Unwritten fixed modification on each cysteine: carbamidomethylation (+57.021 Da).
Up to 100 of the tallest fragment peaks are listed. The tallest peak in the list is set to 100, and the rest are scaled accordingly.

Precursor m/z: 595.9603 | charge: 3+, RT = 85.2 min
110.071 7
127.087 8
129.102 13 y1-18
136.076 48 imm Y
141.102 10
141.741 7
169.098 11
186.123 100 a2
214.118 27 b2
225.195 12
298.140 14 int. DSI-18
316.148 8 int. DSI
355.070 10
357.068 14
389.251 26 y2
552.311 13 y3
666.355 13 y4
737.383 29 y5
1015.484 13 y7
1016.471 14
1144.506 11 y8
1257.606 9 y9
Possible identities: {"NVDSILEDYANYK[+114.0429]K": "high"}
Formula: C78H120N20O28 | Mass error: +0.5 ppm | Share of listed intensity explained: 78% | From protein: Mortality factor 4-like protein 1 (MORF4L1, Q9UBU8) | Residues: 228-241 | Taxon: Homo sapiens

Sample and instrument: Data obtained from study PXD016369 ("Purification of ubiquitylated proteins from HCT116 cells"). The sample comes from Homo sapiens. Conditions of this sample: strain: HCT116; material: cells; health: colon carcinoma; treatment: untreated; dose: 0 M; time: 0 min; extract: di-Gly peptide enrichment of TUBE-captured ubiquitylated proteins. Proteolytic enzyme: trypsin. Instrument for these spectra: Q Exactive.